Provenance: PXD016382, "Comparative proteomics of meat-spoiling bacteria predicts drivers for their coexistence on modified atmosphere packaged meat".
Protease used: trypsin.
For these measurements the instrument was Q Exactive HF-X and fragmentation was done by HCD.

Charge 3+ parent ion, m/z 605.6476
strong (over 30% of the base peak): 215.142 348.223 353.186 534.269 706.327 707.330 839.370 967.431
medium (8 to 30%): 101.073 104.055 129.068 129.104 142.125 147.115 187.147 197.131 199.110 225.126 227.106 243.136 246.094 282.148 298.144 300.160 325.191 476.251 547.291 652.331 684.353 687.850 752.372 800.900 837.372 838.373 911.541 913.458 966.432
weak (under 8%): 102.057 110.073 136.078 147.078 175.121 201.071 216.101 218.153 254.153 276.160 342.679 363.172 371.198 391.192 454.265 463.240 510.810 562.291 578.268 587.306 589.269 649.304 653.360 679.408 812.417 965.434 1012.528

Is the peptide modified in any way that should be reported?
No, none to report.

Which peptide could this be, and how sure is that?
{"LTPEAYQVTQHAATER": "near certain, 99%"}

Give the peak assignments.
101.07 imm(Q); 102.06 imm(E); 110.07 imm(H); 136.08 imm(Y); 175.12 y1; 187.15 a2; 197.13 b2-H2O; 215.14 b2; 298.14 internal-PEA; 342.68 y6^2; 363.17 internal-AYQ; 476.25 y4; 534.27 y14^3; 547.29 y5; 562.29 y10-NH3^2; 589.27 internal-PEAYQ; 652.33 y11^2; 684.35 y6; 687.85 y12^2; 752.37 y13^2; 800.90 y14^2; 812.42 y7; 913.46 y8; 1012.53 y9
Probably co-isolated: EIGAMGADNMAK (2+, m/z 604.28): 147.12 y1; 218.15 y2; 243.14 b2; 300.16 b3; 371.20 b4; 463.24 y4; 578.27 y5; 649.30 y6; 706.33 y7; 837.37 y8; 965.43 y10